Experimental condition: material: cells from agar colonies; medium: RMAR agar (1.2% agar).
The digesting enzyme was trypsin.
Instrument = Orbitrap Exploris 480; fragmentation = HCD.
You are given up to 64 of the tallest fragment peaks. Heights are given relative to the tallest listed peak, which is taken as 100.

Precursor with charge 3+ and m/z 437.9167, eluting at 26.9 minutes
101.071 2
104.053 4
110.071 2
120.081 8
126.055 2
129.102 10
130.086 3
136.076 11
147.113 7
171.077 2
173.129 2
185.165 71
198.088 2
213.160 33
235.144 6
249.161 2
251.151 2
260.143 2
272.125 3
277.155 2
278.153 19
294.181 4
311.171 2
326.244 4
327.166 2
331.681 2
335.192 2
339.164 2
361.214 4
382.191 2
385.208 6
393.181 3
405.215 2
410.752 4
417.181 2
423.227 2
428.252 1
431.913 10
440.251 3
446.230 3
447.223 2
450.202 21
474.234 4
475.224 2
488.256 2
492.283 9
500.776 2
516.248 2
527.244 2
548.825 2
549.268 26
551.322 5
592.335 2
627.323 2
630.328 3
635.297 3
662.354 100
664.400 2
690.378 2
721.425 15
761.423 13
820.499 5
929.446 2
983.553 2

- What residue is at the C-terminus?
  Residue: lysine (K).

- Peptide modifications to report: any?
  The answer is no.

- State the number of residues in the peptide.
  A total of 11 residues.

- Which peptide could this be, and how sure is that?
  QSLYVGIKEFK
Probability: 0.99
Competing matches: none in contention

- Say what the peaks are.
  101.07 a1
120.08 Imm-F
129.10 y1-H2O
130.09 y1-NH3
136.08 Imm-Y
147.11 y1
198.09 b2-H2O
277.16 y2-NH3
294.18 y2
311.17 b3-H2O
361.21 y6^2+
405.22 y3-H2O
410.75 y7^2+
423.23 y3
428.25 int GIKE
431.91 prec-H2O^3+
474.23 b4-H2O
475.22 b4-NH3
492.28 y8^2+
500.78 b9-H2O^2+
548.83 y9^2+
551.32 y4
592.34 y10^2+
630.33 b6-H2O
664.40 y5
721.43 y6
761.42 b7
820.50 y7
983.55 y8
Likely interfering peptide: LVLVGDMK (2+), giving b2 213.16, y2 278.15, b3 326.24, y3 393.18, y4 450.20, y5 549.27, y6 662.35